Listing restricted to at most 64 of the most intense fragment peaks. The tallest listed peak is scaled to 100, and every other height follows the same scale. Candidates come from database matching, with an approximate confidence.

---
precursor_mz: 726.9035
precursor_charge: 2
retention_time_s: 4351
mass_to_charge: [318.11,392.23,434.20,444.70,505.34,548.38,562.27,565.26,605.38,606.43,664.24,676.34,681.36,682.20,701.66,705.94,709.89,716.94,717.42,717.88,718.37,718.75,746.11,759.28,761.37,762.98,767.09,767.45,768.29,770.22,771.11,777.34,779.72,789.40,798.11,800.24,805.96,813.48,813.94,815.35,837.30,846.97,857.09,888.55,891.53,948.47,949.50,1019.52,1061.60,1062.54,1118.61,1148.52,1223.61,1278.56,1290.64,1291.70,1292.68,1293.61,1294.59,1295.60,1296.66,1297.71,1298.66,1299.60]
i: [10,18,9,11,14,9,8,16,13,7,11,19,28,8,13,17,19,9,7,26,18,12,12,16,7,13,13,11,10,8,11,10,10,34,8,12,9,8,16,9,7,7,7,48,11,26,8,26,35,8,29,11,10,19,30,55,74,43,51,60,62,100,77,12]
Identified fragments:
b6 888.55
y9 1061.60
b5 789.40
b8 1118.61
y8 948.47
b7 1019.52
precursor-H2O++ 717.88
b4 676.34
b9 1278.56
b1 392.23
y4 565.26
b2 505.34
y7 891.53
y5 664.24
y2-NH3 318.11
y6 777.34
y3 434.20
b3 562.27
y9 13C 1062.54
y8 13C 949.50
a5 761.37
Interpretation: [TMTpro]-SLGNIVMVC[Carbamidomethyl]R - very high
PTMs: a TMTpro tag on the N-terminus and carbamidomethylation on C9
Share of listed intensity explained: 29%
Backbone bonds with an ion: 9 of 9
Measured neutral mass: 1451.792 Da

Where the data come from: The sample originates from Macaca mulatta. Conditions of this sample: run type: fraction series; material: seminal fluid; mixed conditions: pre-THC, moderate THC, heavy THC and post-discontinuation samples plus pooled reference. The sample was digested using trypsin. MS used: Orbitrap Fusion. The fragment scans are low resolution (about ±0.5 m/z).